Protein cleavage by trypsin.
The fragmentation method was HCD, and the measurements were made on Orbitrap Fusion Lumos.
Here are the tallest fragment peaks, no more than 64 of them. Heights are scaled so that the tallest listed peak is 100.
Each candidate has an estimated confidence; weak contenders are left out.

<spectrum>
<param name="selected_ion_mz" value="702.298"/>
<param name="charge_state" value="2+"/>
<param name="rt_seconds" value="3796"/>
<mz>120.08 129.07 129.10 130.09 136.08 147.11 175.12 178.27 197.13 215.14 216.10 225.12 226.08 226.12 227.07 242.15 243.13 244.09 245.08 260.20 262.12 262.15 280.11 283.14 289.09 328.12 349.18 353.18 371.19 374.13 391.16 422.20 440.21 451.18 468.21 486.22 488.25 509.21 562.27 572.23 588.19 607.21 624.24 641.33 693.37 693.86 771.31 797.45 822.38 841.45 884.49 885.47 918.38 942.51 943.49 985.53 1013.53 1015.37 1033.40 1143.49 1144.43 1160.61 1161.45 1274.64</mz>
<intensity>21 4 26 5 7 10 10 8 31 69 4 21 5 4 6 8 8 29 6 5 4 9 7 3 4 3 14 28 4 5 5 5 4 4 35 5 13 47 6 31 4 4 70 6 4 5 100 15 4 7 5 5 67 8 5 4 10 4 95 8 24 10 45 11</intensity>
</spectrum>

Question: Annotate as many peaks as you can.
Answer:
* 175.12 = y1
* 262.15 = y2
* 349.18 = y3
* 509.21 = y4
* 624.24 = y5
* 771.31 = y6
* 918.38 = y7
* 1033.40 = y8
* 243.13 = b2
* 371.19 = b3
* 486.22 = b4
* 607.21 = y5-NH3
* 1144.43 = y9-NH3
* 572.23 = y9-H2O^2
* 225.12 = b2-H2O
* 353.18 = b3-H2O
* 468.21 = b4-H2O
* 215.14 = a2
* 216.10 = internal QD-CO
* 242.15 = internal IQ
* 244.09 = internal QD
* 391.16 = internal QDF
* 120.08 = imm. F

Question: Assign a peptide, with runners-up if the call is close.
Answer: EIQDFFDC(+57.02)SSR (99%)

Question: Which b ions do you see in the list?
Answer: b2, b3 and b4.

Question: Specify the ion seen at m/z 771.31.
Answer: The signal at m/z 771.31 is annotated y6: the last 6 residues (FDCSSR), charge 1+.

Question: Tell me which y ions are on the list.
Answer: y1, y2, y3, y4, y5, y6, y7 and y8.

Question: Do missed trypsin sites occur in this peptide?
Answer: Count: 0.